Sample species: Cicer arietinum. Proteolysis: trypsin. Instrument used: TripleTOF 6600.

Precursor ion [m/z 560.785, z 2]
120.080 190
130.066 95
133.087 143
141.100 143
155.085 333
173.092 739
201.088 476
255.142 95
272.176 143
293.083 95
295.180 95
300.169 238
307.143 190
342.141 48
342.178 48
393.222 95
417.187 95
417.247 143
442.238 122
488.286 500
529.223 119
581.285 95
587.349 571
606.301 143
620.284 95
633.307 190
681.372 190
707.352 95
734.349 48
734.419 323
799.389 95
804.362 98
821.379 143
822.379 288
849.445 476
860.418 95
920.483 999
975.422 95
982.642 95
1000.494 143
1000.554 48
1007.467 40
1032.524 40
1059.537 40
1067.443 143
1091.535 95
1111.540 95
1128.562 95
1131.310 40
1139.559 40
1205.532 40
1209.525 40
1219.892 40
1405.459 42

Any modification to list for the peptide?
The answer is no.

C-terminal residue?
Arginine, symbol R.

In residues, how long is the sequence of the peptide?
10 residues.

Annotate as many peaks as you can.
120.080 immonium F | 173.092 a(2) | 201.088 b(2) | 417.247 y(3) | 488.286 y(4) | 587.349 y(5) | 734.419 y(6) | 799.389 b(8)-H2O | 849.445 y(7) | 920.483 y(8)

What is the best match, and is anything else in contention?
AEADFVAIER (high)

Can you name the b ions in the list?
b2.

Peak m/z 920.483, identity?
Peak m/z 920.483 -> y(8): the last 8 residues (ADFVAIER), charge 1+.

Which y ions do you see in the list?
y3, y4, y5, y6, y7 and y8.

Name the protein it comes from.
NEDD8-activating enzyme E1 regulatory subunit (LOC101503175, A0A1S2Z4U6), residues 338 to 347.